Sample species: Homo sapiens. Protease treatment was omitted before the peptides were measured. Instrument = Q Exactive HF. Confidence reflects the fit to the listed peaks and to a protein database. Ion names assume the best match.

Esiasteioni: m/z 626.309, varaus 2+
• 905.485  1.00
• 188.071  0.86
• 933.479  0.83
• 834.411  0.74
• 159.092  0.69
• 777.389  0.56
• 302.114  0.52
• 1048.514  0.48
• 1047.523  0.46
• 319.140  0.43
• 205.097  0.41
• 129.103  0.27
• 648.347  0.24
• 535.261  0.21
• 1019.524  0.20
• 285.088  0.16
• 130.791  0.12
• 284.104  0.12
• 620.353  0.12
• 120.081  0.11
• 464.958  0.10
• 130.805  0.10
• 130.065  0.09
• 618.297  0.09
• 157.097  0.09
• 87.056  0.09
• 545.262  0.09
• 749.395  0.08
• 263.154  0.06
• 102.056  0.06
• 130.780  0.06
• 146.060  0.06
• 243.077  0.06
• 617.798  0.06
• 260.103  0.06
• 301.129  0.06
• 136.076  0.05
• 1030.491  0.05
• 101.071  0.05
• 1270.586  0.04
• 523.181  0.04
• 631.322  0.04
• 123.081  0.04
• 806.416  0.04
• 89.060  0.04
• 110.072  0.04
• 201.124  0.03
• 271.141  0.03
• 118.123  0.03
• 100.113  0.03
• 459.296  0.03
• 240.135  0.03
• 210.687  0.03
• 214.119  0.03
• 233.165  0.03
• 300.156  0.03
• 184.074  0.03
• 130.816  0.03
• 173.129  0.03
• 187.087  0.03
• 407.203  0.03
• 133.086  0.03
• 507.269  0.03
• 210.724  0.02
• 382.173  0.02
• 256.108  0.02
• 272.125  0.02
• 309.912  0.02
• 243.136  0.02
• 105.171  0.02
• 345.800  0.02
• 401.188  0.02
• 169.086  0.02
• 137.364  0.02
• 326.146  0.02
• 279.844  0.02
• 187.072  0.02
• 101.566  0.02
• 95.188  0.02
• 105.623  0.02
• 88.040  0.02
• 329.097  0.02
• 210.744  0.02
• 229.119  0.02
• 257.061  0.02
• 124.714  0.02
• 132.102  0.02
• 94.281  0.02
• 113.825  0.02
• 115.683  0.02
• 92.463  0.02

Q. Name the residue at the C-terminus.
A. Residue: tryptophan (W).

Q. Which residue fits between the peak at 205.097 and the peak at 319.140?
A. Subtraction gives 114.043, which matches the residue mass of asparagine (N) (114.043).

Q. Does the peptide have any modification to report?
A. No reportable modification.

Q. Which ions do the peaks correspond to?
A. 205.097 [y1], 319.140 [y2], 407.203 [b3], 535.261 [b4], 648.347 [b5], 777.389 [b6], 834.411 [b7], 933.479 [b8], 1047.523 [b9], 187.087 [y1-H2O], 301.129 [y2-H2O], 302.114 [y2-NH3], 631.322 [b5-NH3], 1030.491 [b9-NH3], 507.269 [a4], 620.353 [a5], 749.395 [a6], 806.416 [a7], 905.485 [a8], 1019.524 [a9], 617.798 [prec-NH3^2], 129.103 [int. GV-CO], 157.097 [int. GV], 187.072 [int. EG], 214.119 [int. VN], 243.136 [int. LE], 271.141 [int. GVN], 300.156 [int. LEG], 87.056 [immonium N], 101.071 [immonium Q], 102.056 [immonium E], 136.076 [immonium Y], 159.092 [immonium W]

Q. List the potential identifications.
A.
1. RSYQLEGVNW, 99%

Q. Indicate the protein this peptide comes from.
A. Chromodomain-helicase-DNA-binding protein 1-like (CHD1L, Q86WJ1), residues 47 to 56.

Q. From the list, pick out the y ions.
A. y1 and y2.